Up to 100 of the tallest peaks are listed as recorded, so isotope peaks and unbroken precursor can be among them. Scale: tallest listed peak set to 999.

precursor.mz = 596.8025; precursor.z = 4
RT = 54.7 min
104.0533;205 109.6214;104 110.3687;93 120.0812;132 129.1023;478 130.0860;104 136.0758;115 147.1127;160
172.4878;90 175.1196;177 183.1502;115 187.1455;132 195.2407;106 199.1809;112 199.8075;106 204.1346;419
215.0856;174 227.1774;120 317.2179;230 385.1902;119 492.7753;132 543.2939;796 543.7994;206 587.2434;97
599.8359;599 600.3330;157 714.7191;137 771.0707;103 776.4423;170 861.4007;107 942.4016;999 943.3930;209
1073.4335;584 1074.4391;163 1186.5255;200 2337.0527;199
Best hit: C(+39.99)VLERGEDMLITGGRHPYLGK
Reliability: very low
Other contenders: none close
Observed mass: 2383.181 Da
Fragment matches:
m/z 104.0533: imm(M)
m/z 129.1023: y1-H2O
m/z 130.0860: y1-NH3
m/z 136.0758: imm(Y)
m/z 147.1127: y1
m/z 199.1809: int. LI-CO
m/z 204.1346: y2
m/z 215.0856: a2
m/z 227.1774: int. LI
m/z 317.2179: y3
m/z 492.7753: y9++
m/z 543.2939: y10++
m/z 543.7994: y10++ iso1
m/z 599.8359: y11++
m/z 600.3330: y11++ iso1
m/z 714.7191: y19+++
m/z 942.4016: b8
m/z 1073.4335: b9
m/z 1074.4391: b9 iso1
m/z 1186.5255: b10

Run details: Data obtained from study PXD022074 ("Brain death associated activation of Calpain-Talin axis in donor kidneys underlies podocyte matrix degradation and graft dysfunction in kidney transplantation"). This one is from Homo sapiens. Experimental condition: run type: fraction series; material: kidney cortex biopsy, pooled; fraction: gel slice 06. Enzyme used for proteolysis: trypsin. These spectra were measured on Q Exactive HF.